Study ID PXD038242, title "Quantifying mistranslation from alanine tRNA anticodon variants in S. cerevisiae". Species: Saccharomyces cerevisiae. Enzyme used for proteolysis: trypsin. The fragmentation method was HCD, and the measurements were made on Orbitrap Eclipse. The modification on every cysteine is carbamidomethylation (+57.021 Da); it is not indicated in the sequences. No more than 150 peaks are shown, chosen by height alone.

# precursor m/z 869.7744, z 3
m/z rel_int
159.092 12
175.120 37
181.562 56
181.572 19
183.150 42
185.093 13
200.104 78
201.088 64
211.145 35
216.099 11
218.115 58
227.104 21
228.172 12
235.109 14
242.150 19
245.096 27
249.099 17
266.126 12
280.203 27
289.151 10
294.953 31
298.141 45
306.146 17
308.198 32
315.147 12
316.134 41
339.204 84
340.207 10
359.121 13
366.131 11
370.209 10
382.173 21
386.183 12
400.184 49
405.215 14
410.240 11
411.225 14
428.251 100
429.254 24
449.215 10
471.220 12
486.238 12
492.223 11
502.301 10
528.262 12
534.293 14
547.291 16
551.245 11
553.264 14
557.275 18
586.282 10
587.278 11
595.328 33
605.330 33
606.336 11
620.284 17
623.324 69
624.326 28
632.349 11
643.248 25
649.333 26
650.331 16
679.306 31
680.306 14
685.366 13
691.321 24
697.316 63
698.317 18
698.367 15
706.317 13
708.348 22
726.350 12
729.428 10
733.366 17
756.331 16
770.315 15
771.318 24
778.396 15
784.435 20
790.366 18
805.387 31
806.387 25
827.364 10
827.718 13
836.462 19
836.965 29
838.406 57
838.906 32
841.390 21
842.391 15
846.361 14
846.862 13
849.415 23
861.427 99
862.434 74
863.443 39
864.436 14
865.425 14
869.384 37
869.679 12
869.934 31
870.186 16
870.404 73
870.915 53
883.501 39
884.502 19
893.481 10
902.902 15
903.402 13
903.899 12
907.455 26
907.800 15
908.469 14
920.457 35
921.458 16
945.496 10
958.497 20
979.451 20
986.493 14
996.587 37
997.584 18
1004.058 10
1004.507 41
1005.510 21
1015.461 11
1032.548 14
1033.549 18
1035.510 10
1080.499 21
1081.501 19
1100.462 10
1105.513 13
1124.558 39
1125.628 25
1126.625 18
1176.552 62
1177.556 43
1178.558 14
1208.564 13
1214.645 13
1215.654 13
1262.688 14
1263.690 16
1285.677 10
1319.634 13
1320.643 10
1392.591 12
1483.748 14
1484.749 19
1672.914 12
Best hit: YAAWQAK[Acetyl]PM[Oxidation]APPLPEAPSSQPLQA 0.90
Modified residues: acetylation on K7 and oxidation on M9
Calculated mass: 2606.2839 Da
Intensity explained: 38%
Cleavages seen: 11 of 23
Protein match: Mitochondrial import inner membrane translocase subunit TIM17 (TIM17, P39515)
Assigned peaks: 159.092 [Imm-W], 200.104 [y2-H2O], 201.088 [y2-NH3], 218.115 [y2], 235.109 [b2], 298.141 [internal-PEA], 306.146 [b3], 308.198 [internal-PPL], 316.134 [internal-PM[Oxidation]A], 339.204 [internal-AK[Acetyl]P], 340.207 [internal-AK[Acetyl]P iso1], 370.209 [internal-QAK[Acetyl]], 386.183 [internal-AWQ], 400.184 [internal-PSSQ], 410.240 [y4-H2O], 411.225 [y4-NH3], 428.251 [y4], 429.254 [y4 iso1], 486.238 [internal-AK[Acetyl]PM[Oxidation]], 492.223 [b4], 534.293 [internal-PPLPE], 553.264 [b9²⁺], 605.330 [internal-PPLPEA], 606.336 [internal-PPLPEA iso1], 620.284 [b5], 623.324 [internal-PM[Oxidation]APPL], 624.326 [internal-PM[Oxidation]APPL iso1], 691.321 [b6], 733.366 [b13-H2O²⁺], 861.427 [b7], 862.434 [b7 iso1], 863.443 [b7 iso2], 1105.513 [b9], 1124.558 [y11], 1176.552 [b10], 1177.556 [b10 iso1], 1178.558 [b10 iso2], 1483.748 [b13], 1484.749 [b13 iso1]